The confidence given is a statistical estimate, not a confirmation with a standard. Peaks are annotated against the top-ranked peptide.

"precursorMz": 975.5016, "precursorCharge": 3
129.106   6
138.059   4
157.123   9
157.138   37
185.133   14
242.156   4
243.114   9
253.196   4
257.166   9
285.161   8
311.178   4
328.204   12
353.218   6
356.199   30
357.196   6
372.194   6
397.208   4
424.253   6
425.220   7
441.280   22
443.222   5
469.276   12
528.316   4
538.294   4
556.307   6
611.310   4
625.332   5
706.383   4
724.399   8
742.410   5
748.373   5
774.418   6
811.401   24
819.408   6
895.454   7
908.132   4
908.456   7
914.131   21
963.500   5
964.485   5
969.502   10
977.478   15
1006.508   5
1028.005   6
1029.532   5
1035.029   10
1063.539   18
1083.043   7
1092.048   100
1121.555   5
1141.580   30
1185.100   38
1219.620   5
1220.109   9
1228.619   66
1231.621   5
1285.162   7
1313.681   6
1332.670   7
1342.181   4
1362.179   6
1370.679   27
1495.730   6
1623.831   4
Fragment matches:
- 397.208: y3
- 441.280: a6
- 469.276: b6
- 528.316: a7
- 538.294: b7-H2O
- 556.307: b7
- 625.332: b8-H2O
- 706.383: b17-H2O++
- 724.399: b9-H2O
- 742.410: b9
- 748.373: y13++
- 895.454: b12-H2O
- 914.131: y28+++
- 969.502: p-H2O+++
- 1006.508: y18++
- 1029.532: y9
- 1035.029: y19++
- 1063.539: y20++
- 1083.043: y21-H2O++
- 1092.048: y21++
- 1141.580: y22++
- 1185.100: y23++
- 1219.620: y24-H2O++
- 1220.109: y24-NH3++
- 1228.619: y24++
- 1231.621: y11
- 1285.162: y25++
- 1313.681: y26++
- 1332.670: y12
- 1342.181: y27++
- 1362.179: y28-NH3++
- 1370.679: y28++
- 1495.730: y13
- 1623.831: y14
Likeliest peptide: AIGGGLSSVGGGSSTIKYTTTSSSSRKSYK, probability 0.99
Modifications: none; Calculated mass: 2923.4887 Da; Precursor error: -2.0 ppm; Matched intensity: 64%; Order not shown by the fragments: A1-I2, S13-I16, S22-K27, S28-K30

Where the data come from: The biological source of the sample is Homo sapiens. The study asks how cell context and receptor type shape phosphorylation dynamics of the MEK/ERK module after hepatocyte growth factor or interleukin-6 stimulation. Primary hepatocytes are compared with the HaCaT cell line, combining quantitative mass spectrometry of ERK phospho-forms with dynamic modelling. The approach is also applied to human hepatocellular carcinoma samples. Peptides were generated by digestion with trypsin. The fragments were produced by HCD.